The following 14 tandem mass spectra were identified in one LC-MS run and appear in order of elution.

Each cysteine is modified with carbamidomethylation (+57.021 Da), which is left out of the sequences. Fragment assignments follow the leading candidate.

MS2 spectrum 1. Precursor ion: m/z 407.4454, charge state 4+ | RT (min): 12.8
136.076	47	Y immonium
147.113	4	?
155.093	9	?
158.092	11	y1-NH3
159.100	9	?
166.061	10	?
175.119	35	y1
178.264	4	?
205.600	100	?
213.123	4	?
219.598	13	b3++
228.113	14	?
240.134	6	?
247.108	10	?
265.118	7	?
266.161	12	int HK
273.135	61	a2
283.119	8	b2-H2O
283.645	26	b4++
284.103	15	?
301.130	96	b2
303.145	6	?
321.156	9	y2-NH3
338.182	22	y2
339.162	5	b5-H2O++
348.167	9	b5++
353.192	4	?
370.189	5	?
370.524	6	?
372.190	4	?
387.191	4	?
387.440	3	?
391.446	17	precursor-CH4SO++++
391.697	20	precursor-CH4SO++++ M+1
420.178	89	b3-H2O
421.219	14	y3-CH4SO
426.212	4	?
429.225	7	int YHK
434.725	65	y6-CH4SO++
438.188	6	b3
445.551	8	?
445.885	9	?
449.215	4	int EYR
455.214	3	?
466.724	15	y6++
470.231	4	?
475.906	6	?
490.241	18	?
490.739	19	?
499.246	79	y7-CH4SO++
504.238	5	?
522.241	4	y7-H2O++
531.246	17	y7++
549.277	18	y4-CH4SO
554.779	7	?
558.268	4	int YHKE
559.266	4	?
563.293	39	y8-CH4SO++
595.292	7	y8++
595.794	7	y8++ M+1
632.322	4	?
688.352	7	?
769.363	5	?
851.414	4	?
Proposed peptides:
1) HYHKEYRQM[+15.9949]YR (0.99)
Elemental formula: C72H103N23O19S
Share of listed intensity explained: 70%
Organism: Homo sapiens

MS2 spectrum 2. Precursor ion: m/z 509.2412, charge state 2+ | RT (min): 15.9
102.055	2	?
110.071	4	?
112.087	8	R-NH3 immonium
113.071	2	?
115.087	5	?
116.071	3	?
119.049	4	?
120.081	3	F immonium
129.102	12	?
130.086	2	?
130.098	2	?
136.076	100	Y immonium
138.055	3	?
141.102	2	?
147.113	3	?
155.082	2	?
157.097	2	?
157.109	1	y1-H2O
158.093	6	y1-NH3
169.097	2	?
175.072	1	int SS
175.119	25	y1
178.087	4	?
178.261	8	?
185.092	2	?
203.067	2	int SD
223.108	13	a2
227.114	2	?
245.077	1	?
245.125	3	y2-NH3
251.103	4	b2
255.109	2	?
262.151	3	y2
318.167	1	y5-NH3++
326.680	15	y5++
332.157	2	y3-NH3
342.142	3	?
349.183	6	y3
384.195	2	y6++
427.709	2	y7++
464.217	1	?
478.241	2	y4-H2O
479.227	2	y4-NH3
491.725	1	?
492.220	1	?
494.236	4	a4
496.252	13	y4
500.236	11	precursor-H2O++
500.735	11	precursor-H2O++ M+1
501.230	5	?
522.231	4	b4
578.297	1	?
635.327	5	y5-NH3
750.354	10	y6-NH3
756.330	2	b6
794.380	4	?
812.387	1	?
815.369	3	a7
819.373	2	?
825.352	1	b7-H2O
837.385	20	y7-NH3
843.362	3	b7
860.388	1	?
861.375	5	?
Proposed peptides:
1) YSDRFSSR (0.99)
Elemental formula: C43H64N14O15
Share of listed intensity explained: 75%
Organism: Homo sapiens

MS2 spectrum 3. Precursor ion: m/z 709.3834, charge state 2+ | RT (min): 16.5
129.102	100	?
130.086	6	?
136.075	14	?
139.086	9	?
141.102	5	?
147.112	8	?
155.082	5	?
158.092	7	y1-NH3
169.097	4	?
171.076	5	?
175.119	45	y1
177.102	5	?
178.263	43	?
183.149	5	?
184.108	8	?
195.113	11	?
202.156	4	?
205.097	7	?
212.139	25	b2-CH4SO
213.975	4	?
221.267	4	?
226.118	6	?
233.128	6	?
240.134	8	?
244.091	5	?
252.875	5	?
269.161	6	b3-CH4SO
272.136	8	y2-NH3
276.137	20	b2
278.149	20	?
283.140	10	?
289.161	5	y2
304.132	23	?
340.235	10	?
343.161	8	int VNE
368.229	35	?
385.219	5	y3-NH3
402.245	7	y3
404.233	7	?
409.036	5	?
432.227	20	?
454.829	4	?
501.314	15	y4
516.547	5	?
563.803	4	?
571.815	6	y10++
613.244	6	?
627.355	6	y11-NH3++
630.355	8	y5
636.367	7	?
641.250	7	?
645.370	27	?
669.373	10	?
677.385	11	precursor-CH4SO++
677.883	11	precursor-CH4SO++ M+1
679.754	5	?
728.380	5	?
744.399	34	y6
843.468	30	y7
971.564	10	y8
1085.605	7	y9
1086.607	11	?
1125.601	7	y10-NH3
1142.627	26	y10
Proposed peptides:
1) M[+15.9949]KGNKVNEVLNR (0.99)
Elemental formula: C58H104N20O19S
Share of listed intensity explained: 38%
Organism: Homo sapiens

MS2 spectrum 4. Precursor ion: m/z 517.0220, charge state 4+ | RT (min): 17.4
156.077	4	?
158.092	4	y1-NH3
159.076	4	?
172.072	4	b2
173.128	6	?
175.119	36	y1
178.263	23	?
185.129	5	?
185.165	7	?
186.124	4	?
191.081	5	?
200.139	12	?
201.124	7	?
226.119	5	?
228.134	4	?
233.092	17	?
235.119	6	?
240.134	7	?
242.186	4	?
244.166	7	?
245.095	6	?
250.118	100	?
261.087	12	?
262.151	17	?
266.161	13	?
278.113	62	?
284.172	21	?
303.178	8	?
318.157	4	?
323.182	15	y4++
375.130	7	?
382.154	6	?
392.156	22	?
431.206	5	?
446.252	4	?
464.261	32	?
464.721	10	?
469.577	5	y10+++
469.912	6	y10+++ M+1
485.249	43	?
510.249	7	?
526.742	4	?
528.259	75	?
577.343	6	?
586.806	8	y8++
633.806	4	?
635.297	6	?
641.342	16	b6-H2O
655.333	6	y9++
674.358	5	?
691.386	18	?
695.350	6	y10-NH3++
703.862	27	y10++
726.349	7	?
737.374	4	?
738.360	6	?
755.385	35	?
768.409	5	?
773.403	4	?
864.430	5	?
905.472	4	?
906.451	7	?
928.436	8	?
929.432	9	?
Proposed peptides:
1) NGM[+15.9949]VLKPHFHKDWQRR (0.90)
Elemental formula: C92H141N31O22S
Share of listed intensity explained: 16%
Organism: Homo sapiens

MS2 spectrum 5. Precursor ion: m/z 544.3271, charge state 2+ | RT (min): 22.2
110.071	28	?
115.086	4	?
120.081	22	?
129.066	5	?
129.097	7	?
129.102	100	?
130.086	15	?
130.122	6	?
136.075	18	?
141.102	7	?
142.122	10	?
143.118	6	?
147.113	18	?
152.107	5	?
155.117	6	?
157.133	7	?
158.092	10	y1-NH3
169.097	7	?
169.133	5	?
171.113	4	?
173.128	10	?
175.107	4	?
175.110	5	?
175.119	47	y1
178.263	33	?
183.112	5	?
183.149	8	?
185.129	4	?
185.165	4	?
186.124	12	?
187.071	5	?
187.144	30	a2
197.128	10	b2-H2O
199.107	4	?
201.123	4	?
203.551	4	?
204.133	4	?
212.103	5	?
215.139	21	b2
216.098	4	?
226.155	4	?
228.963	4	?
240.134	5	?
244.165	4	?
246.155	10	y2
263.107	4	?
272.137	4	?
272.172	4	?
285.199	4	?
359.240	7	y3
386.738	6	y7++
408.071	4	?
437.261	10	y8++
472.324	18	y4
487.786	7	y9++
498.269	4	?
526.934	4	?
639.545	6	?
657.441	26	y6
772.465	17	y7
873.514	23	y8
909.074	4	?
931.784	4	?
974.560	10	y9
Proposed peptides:
1) LTTDGKLIAR (0.99)
Elemental formula: C47H86N14O15
Share of listed intensity explained: 36%
Organism: Homo sapiens

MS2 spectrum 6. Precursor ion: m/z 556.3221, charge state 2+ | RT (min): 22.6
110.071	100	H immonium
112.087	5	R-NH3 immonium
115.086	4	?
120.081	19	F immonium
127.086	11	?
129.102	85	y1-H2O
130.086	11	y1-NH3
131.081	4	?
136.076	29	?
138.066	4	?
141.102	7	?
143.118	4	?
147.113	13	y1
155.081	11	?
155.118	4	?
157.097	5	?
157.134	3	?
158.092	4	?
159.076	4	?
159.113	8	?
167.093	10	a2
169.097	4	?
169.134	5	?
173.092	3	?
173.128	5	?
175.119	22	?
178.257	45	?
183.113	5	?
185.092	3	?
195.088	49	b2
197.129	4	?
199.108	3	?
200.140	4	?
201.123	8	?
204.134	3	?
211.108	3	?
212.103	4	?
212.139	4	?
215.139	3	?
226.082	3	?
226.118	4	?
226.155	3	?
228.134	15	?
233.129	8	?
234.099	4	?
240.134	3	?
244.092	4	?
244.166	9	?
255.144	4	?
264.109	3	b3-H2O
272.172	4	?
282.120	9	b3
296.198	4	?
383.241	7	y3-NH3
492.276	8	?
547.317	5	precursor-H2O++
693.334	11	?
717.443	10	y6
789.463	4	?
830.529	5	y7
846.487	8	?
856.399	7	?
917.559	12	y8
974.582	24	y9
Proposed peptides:
1) HGSLGFLPRK (0.98)
Elemental formula: C51H82N16O12
Share of listed intensity explained: 52%
Organism: Homo sapiens

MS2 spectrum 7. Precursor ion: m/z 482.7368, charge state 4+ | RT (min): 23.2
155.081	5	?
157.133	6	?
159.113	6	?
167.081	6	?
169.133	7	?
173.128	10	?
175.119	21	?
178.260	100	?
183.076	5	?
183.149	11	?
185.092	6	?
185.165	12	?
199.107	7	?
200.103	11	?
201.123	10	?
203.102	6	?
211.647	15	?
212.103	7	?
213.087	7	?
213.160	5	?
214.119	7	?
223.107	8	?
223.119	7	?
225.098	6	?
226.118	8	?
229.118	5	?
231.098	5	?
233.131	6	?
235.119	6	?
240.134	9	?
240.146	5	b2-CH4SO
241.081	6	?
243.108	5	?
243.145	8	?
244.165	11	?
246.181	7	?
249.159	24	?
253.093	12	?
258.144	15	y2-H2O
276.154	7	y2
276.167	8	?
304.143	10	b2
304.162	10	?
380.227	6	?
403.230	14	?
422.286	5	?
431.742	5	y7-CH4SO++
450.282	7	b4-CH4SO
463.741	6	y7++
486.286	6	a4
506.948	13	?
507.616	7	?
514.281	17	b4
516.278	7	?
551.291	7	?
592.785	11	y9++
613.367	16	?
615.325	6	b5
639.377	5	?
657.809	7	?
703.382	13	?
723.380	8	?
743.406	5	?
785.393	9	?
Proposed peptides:
1) M[+15.9949]RPLTEEETRVM[+15.9949]FEK (0.90)
Elemental formula: C81H134N22O28S2
Share of listed intensity explained: 15%
Organism: Homo sapiens

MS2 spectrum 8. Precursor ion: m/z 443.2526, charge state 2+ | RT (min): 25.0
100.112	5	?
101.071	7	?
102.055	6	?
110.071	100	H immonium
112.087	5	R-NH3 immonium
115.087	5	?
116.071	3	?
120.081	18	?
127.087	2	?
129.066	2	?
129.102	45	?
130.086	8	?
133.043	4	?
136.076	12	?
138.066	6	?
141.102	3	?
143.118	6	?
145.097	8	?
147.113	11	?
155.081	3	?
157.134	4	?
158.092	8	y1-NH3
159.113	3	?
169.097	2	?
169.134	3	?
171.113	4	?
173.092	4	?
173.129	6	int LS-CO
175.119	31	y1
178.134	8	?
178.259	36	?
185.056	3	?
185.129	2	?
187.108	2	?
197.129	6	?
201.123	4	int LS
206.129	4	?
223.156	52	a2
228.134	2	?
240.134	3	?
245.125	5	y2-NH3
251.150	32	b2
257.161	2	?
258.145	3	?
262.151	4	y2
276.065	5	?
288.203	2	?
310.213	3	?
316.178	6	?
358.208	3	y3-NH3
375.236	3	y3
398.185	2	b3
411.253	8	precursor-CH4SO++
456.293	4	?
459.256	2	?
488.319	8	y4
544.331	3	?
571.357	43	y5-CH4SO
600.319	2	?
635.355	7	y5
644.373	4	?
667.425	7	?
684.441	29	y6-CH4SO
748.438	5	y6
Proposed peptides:
1) HLM[+15.9949]LLSR (0.99)
Elemental formula: C38H68N12O10S
Share of listed intensity explained: 56%
Organism: Homo sapiens

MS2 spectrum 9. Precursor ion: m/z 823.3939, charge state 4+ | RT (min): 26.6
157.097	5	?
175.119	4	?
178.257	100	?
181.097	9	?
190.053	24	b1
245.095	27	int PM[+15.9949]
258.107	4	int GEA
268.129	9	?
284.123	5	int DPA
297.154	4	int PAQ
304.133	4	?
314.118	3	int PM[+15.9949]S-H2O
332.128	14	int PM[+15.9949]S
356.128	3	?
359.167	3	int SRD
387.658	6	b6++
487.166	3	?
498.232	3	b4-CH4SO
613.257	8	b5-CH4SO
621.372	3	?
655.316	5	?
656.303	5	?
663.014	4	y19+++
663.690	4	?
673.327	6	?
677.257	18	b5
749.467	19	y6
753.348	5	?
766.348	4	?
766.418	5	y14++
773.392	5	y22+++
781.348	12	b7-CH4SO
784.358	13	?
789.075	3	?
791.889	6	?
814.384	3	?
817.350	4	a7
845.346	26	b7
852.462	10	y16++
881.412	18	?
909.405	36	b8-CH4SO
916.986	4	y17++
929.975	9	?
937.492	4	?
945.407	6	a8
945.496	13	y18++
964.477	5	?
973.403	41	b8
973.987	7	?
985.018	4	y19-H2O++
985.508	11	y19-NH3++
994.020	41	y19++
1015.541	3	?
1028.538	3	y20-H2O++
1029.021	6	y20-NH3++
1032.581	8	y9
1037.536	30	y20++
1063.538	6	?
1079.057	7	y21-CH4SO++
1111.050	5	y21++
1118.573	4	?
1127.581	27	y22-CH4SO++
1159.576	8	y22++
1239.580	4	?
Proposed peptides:
1) [+42.0106]-M[+15.9949]ESRDPAQPM[+15.9949]SPGEATQSGARPADRYGLLK (0.90)
Elemental formula: C136H220N42O49S2
Share of listed intensity explained: 64%
Organism: Homo sapiens

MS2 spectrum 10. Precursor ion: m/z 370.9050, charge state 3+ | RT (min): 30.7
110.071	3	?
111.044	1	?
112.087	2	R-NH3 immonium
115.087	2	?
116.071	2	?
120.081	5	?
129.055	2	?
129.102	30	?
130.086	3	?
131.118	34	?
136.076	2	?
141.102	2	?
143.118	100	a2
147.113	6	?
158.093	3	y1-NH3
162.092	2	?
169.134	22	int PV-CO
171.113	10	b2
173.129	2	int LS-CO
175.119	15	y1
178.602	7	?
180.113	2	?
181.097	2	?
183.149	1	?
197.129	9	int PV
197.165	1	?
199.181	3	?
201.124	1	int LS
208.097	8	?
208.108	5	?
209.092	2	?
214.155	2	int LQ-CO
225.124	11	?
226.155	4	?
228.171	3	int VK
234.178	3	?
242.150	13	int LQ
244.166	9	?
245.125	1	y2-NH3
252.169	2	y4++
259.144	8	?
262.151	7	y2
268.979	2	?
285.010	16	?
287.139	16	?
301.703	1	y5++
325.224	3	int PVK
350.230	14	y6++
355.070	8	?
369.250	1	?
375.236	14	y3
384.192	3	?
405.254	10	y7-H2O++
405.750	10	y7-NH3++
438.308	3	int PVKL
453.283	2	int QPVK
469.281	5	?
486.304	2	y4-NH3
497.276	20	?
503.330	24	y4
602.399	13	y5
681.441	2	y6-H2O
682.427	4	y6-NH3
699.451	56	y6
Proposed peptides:
1) GLLQPVKLSR (0.99)
Elemental formula: C50H91N15O13
Share of listed intensity explained: 60%
Organism: Homo sapiens

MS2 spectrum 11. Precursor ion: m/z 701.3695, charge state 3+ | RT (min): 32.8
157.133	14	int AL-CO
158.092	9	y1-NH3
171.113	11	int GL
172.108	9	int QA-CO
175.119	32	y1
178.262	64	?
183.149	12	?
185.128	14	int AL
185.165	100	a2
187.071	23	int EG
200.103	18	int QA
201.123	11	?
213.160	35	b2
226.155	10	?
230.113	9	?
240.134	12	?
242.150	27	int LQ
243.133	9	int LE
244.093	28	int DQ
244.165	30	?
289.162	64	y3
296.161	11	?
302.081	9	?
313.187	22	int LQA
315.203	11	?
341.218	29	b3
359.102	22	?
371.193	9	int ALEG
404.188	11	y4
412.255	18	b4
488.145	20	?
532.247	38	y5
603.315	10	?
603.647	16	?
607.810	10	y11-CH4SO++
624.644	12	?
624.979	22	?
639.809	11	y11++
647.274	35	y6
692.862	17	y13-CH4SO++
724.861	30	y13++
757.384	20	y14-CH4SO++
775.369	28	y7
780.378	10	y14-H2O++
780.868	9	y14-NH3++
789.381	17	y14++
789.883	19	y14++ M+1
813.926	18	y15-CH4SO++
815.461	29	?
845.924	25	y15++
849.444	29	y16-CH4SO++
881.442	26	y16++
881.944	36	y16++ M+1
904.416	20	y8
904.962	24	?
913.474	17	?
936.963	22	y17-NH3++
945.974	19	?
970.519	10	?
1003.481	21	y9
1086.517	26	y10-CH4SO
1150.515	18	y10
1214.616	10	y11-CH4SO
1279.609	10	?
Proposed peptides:
1) VLQALEGLKM[+15.9949]VEKDQDGGR (0.99)
Elemental formula: C88H152N26O31S
Share of listed intensity explained: 71%
Organism: Homo sapiens

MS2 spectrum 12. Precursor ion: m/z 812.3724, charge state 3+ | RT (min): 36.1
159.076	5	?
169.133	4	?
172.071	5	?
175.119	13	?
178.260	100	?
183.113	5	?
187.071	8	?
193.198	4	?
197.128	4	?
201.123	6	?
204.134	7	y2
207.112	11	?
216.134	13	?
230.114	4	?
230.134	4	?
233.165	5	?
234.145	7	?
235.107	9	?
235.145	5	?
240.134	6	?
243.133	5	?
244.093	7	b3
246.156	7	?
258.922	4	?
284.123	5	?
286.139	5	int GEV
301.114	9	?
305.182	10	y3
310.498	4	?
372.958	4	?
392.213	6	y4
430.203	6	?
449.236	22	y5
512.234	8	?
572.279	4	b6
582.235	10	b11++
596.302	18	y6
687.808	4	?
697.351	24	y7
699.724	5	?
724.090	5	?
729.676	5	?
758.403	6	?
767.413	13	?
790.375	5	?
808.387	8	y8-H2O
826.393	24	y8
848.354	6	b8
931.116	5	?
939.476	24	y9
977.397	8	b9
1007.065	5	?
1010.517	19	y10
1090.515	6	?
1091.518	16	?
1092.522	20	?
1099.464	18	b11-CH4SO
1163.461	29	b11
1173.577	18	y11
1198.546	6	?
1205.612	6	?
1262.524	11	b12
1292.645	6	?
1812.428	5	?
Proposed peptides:
1) GGEATRM[+15.9949]EEGEVYAIETFGSTGK (0.99)
Elemental formula: C102H159N27O40S
Share of listed intensity explained: 42%
Organism: Homo sapiens

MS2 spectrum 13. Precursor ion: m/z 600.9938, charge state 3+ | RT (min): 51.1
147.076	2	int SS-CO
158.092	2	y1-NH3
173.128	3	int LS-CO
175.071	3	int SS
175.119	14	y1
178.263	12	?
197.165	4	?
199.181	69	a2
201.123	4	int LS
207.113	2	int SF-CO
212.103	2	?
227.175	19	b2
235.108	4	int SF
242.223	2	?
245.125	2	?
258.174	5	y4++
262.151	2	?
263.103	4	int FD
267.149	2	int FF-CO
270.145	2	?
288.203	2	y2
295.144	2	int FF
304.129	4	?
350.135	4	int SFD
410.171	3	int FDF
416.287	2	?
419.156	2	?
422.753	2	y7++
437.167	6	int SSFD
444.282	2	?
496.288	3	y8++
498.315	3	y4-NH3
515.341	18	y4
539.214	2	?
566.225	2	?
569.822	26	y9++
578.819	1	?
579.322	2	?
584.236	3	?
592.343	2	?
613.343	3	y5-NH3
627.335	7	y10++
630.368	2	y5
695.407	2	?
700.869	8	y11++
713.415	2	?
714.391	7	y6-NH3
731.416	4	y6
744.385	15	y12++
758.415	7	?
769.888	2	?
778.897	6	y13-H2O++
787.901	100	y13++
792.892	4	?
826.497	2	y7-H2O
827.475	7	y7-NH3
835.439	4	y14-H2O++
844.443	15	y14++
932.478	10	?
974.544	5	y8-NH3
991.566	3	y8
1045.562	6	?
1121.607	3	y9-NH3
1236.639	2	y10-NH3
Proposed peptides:
1) LLSSFDFFLTDARIR (0.99)
Elemental formula: C84H129N21O23
Share of listed intensity explained: 83%
Organism: Homo sapiens

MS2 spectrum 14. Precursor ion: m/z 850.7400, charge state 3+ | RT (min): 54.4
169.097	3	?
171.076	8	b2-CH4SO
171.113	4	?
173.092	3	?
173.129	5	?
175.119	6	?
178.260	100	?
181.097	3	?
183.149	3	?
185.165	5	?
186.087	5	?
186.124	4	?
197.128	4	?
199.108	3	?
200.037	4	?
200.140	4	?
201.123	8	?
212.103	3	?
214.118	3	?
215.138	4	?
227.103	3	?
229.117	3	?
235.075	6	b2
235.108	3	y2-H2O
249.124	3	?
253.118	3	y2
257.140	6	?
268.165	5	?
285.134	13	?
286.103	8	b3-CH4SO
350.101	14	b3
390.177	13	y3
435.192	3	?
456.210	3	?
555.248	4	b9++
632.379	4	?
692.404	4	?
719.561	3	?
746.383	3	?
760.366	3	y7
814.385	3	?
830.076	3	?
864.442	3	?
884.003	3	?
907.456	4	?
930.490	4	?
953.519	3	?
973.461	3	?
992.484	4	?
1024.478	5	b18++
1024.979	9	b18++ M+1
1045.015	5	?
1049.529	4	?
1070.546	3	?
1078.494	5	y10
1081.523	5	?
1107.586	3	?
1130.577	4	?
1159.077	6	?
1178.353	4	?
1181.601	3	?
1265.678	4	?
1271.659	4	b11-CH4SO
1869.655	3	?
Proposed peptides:
1) SM[+15.9949]DIDDFIRLLHGFNAEGIHFS (0.90)
Elemental formula: C114H168N30O35S
Share of listed intensity explained: 22%
Organism: Homo sapiens

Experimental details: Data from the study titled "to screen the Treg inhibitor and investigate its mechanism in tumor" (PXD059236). Sample: Homo sapiens. 293T-RUNX1-Clu-Myc cells pretreated with MG132 (5 µM, 1 h), then Lac for 6 h; anti-RUNX1 or IgG immunoprecipitation, SDS-PAGE with silver staining, gel strips cut into 2 mm slices, in-gel digestion; Orbitrap Fusion Lumos LC-MS/MS. Sample conditions: strain: HEK293T expressing RUNX1-Clu-Myc; genotype: overexpression of RUNX1-Clu-Myc; treatment: MG132 then Lanatoside C; dose: MG132 5 µM; time: MG132 1 h, then Lanatoside C 6 h. Peptides were generated by digestion with trypsin. Which instrument and fragmentation? Orbitrap Fusion Lumos and HCD.